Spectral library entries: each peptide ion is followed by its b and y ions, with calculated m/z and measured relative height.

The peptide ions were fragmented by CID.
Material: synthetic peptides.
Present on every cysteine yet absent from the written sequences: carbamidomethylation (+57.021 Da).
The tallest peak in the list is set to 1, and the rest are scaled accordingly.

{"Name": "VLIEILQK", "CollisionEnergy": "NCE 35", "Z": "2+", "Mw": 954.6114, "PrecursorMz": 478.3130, "productMz": [147.11, 213.16, 275.17, 326.24, 372.24, 388.26, 428.78, 455.29, 501.34, 568.37, 630.38, 681.45, 743.47, 809.51, 856.55], "rel": [0.02, 0.36, 0.03, 0.07, 0.14, 0.04, 0.04, 0.08, 0.06, 0.03, 0.20, 0.05, 1.00, 0.07, 0.04], "annotation": ["y1+", "b2+", "y2+", "b3+", "y6++", "y3+", "y7++", "b4+", "y4+", "b5+", "y5+", "b6+", "y6+", "b7+", "y7+"]}

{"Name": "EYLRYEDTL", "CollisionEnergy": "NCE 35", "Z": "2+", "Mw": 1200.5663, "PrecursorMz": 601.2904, "productMz": [233.15, 293.11, 348.18, 406.20, 455.24, 477.22, 485.22, 535.74, 536.77, 562.30, 640.28, 725.36, 796.38, 854.40, 909.47, 969.43, 1070.48], "rel": [0.21, 0.09, 0.14, 0.02, 0.02, 0.06, 0.02, 1.00, 0.29, 0.14, 0.19, 0.05, 0.24, 0.25, 0.20, 0.22, 0.19], "annotation": ["y2+", "b2+", "y3+", "b3+", "y7++", "y4+", "b7++", "b8++", "y8++", "b4+", "y5+", "b5+", "y6+", "b6+", "y7+", "b7+", "b8+"]}

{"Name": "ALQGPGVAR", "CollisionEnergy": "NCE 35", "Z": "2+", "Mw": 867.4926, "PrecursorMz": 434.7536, "productMz": [175.12, 185.13, 246.16, 250.15, 313.19, 342.69, 345.22, 370.21, 399.24, 402.25, 499.30, 556.32, 623.35, 684.38, 694.39], "rel": [0.03, 0.20, 0.23, 0.02, 0.25, 0.98, 0.02, 0.17, 0.06, 0.01, 0.34, 1.00, 0.08, 0.44, 0.03], "annotation": ["y1+", "b2+", "y2+", "y5++", "b3+", "y7++", "y3+", "b4+", "y8++", "y4+", "y5+", "y6+", "b7+", "y7+", "b8+"]}

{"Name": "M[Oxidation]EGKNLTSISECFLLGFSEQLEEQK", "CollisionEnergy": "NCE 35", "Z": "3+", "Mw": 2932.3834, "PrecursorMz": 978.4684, "productMz": [277.09, 387.70, 395.69, 404.21, 439.21, 452.22, 462.20, 495.75, 533.26, 539.27, 569.27, 576.24, 597.79, 603.79, 646.34, 654.33, 683.80, 689.33, 710.87, 757.34, 774.40, 784.40, 790.38, 813.88, 864.42, 870.42, 877.41, 898.93, 903.44, 928.94, 990.49, 1015.98, 1029.00, 1072.51, 1077.52, 1080.50, 1123.04, 1137.54, 1144.53, 1179.58, 1194.56, 1201.07, 1206.57, 1236.60, 1265.60, 1300.65, 1307.65, 1329.16, 1330.12, 1366.60, 1394.15, 1420.73, 1513.67, 1567.80, 1626.75, 1727.83, 1739.83], "rel": [0.02, 0.04, 0.02, 0.16, 0.03, 0.04, 0.02, 0.04, 0.32, 0.02, 0.02, 0.03, 0.03, 0.03, 0.21, 0.07, 0.09, 0.12, 0.05, 0.13, 0.18, 0.05, 0.16, 0.19, 0.22, 0.26, 0.09, 0.19, 0.39, 0.11, 0.62, 0.04, 0.04, 0.03, 0.05, 0.22, 0.03, 0.45, 0.23, 0.10, 1.00, 0.47, 0.10, 0.04, 0.78, 0.04, 0.23, 0.05, 0.16, 0.04, 0.15, 0.06, 0.03, 0.02, 0.04, 0.02, 0.04], "annotation": ["b2+", "y6++", "b7++", "y3+", "b8++", "y7++", "b4+", "b9++", "y4+", "b10++", "y9++", "b5+", "y10++", "b11++", "y5+", "y11++", "b12++", "b6+", "y12++", "b13++", "y6+", "y13++", "b7+", "b14++", "y14++", "b15++", "b8+", "b16++", "y7+", "y15++", "b9+", "b18++", "y17++", "y18++", "b10+", "b19++", "y19++", "y9+", "b20++", "y20++", "y10+", "b21++", "b11+", "y21++", "b22++", "y22++", "y11+", "y23++", "b23++", "b12+", "b24++", "y12+", "b13+", "y13+", "b14+", "y14+", "b15+"]}

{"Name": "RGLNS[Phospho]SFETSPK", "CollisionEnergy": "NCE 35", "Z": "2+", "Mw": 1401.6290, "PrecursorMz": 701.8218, "productMz": [214.13, 244.17, 327.21, 331.20, 348.15, 354.68, 398.20, 421.68, 432.25, 441.26, 481.70, 486.20, 536.73, 538.72, 561.29, 580.24, 595.26, 608.26, 623.77, 628.77, 695.29, 708.36, 795.39, 842.36, 962.39, 971.40, 1072.45, 1076.43, 1159.48, 1189.51, 1246.54, 1256.53], "rel": [0.09, 0.91, 0.24, 0.60, 0.03, 0.02, 0.10, 0.05, 0.85, 0.72, 0.16, 0.17, 0.05, 0.18, 0.25, 0.15, 0.12, 0.40, 0.19, 0.31, 0.02, 0.10, 1.00, 0.20, 0.18, 0.77, 0.11, 0.05, 0.10, 0.24, 0.03, 0.03], "annotation": ["b2+", "y2+", "b3+", "y3+", "b6++", "y6++", "y7++", "b7++", "y4+", "b4+", "y8++", "b8++", "b9++", "y9++", "y5+", "b10++", "y10++", "b5+", "y11++", "b11++", "b6+", "y6+", "y7+", "b7+", "y8+", "b8+", "b9+", "y9+", "b10+", "y10+", "y11+", "b11+"]}